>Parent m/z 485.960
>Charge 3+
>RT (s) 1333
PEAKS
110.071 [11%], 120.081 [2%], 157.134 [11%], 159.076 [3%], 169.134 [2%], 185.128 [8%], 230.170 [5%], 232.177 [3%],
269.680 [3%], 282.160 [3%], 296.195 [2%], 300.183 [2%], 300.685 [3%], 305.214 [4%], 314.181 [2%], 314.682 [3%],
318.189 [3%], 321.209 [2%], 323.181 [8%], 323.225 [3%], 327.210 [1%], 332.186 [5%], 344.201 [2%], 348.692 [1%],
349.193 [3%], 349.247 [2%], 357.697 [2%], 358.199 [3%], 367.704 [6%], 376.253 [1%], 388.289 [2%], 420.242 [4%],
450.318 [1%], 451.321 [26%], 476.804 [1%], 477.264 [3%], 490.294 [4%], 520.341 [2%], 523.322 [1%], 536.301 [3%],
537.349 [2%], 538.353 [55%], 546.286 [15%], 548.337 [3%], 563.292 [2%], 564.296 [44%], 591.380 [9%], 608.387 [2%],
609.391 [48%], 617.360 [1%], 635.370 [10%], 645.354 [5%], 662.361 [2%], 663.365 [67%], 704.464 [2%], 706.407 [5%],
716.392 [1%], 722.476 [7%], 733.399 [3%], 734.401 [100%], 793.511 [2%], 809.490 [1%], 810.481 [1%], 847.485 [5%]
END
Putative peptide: (tmtpro)-DGSVAIASK(tmtpro), very strong, 99%
Modified residues: a TMTpro tag on the N-terminus and a TMTpro tag on K9 | Chemical formula: C51[13C]14H112N12[15N]4O20 | Intensity explained: 81% | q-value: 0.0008 | Neutral mass: 1454.858 Da
Marked peaks:
b5	734.401
b4	663.365
y2	538.353
y3	609.391
b3	564.296
y1	451.321
b3-H2O	546.286
AI-CO internal	157.134
a4	635.370
y3-H2O	591.380
AI internal	185.128
y4	722.476
b4-H2O	645.354
b6	847.485
a5	706.407
tag ion	305.214
b1	420.242
AS internal	159.076
a3	536.301
y2++	269.680
b2	477.264
y3-H2O++	296.195
y2-H2O	520.341
y5	793.511
y4-H2O	704.464
b5-H2O	716.392
y7+++	327.210

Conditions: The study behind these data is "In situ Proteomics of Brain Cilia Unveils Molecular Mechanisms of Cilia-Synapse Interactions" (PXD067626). Organism: Mus musculus. Sample conditions: extract: streptavidin-enriched biotinylated proteins; fraction: fraction 5. The protease here was trypsin. Method used for fragmentation: HCD.